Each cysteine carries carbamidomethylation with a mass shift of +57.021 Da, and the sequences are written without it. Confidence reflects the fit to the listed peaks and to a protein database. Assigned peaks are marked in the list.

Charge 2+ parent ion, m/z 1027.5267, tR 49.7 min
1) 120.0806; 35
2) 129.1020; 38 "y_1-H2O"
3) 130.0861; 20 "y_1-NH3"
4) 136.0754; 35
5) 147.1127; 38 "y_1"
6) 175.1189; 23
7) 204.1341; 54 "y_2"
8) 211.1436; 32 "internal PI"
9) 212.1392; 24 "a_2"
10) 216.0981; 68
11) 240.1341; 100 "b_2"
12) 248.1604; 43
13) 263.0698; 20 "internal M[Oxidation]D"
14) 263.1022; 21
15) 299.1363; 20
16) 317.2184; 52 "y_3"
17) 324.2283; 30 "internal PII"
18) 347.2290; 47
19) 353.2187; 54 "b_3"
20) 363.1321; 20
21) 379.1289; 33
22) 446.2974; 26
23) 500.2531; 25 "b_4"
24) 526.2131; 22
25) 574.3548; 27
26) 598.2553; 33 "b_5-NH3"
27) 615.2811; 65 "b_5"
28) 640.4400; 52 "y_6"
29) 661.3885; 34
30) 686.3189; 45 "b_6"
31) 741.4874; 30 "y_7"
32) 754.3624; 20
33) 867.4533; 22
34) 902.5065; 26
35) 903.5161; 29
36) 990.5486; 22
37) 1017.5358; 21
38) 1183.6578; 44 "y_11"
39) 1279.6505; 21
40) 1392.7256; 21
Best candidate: [Delta:H(2)C(2)]-VNLM[Oxidation]DAANPETDTPIIIGK, high, 90%
Calculated mass: 2053.0402 Da; Mass error: -0.6 ppm; Explained intensity: 54%; Cleavages seen: 11 of 18

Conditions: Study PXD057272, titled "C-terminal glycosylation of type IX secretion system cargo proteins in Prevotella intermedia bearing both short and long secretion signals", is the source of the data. Sample from Prevotella intermedia ATCC 25611 = DSM 20706. The sample: strain: ATCC 25611; medium: brain-heart infusion and tryptic soy broth with hemin, vitamin K and cysteine; time: 24 h growth. Digestion was done with trypsin. Which instrument? Orbitrap Fusion Lumos.